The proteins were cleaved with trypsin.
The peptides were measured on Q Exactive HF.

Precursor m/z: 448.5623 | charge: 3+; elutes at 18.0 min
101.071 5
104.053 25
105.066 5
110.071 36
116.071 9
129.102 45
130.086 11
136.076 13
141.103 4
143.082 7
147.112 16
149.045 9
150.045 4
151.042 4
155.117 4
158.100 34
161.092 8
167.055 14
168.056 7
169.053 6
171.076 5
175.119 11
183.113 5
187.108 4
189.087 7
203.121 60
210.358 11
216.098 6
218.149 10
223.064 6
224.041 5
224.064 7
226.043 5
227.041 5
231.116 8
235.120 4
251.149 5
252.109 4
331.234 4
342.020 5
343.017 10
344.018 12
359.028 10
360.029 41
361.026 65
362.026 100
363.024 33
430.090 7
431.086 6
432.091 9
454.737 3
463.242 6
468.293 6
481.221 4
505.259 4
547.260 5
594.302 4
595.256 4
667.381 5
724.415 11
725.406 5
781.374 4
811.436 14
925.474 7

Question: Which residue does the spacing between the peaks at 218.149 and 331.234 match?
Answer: The residue matching the gap of 113.085 is leucine or isoleucine (L/I), residue mass 113.084.

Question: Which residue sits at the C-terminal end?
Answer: K, that is, lysine.

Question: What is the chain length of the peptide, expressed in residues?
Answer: Residues: 13.

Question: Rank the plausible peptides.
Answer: MVSTNSGAQHIAK, probability 99%

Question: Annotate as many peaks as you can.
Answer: immonium Q = 101.071, immonium M = 104.053, immonium H = 110.071, y1-H2O = 129.102, y1-NH3 = 130.086, y1 = 147.112, a2 = 203.121, internal SGA = 216.098, y2 = 218.149, b2 = 231.116, y3 = 331.234, y9-NH3 2+ = 454.737, y9 2+ = 463.242, y4 = 468.293, y10-NH3 2+ = 505.259, y6 = 667.381, y7 = 724.415, y8 = 811.436, y9 = 925.474

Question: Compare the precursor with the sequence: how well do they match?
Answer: The expected m/z is 448.5627, making the error -0.9 ppm.

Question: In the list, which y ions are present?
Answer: y1, y2, y3, y4, y6, y7, y8 and y9.